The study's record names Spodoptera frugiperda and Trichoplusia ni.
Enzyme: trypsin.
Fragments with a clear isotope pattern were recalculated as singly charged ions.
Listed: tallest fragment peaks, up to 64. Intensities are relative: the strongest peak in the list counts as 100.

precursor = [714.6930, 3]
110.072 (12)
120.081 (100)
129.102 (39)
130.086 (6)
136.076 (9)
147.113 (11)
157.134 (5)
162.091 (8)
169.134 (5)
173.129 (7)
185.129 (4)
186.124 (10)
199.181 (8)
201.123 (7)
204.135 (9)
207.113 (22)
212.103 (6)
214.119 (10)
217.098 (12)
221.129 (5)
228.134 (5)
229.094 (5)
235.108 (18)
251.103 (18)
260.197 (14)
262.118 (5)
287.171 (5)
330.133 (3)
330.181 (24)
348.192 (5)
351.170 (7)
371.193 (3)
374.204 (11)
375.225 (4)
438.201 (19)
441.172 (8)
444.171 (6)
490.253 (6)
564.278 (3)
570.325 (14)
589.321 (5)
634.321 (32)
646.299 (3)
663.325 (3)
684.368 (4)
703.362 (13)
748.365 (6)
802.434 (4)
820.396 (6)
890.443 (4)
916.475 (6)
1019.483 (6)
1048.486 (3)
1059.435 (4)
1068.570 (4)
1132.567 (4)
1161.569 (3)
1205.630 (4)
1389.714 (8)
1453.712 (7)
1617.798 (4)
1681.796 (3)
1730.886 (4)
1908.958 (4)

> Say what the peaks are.
120.081: immonium F
129.102: y1-H2O
634.321: y6
330.181: b3-H2O
207.113: a2
438.201: y4
235.108: b2
570.325: y6-CH4SO
217.098: b2-H2O
110.072: immonium H
374.204: y4-CH4SO
147.113: y1
186.124: y2-H2O
204.135: y2
1389.714: y14-CH4SO
351.170: y3
1453.712: y14
201.123: internal-SL
173.129: internal-SL-CO
748.365: y7
130.086: y1-NH3
1019.483: y10
212.103: internal-NP
287.171: y3-CH4SO
229.094: internal-NN
348.192: b3
228.134: internal-LN
1068.570: y11-CH4SO
890.443: y9
1730.886: y17-CH4SO
1132.567: y11
684.368: y7-CH4SO
1205.630: y12-CH4SO
1617.798: y16-CH4SO
1681.796: y16
564.278: internal-PSHLE

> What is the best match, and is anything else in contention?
{"FSLLNNPSHLEAANPVSM[Oxidation]GK": "firm"}

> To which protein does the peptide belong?
Probable 2-oxoglutarate dehydrogenase E1 component DHKTD1 homolog, mitochondrial (LOC118269921, A0A9R0F6R4, Spodoptera frugiperda), residues 280 to 299 (other genes whose proteins hold it: 1).

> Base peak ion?
m/z 120.081 is identified as immonium F, representing the immonium ion of phenylalanine.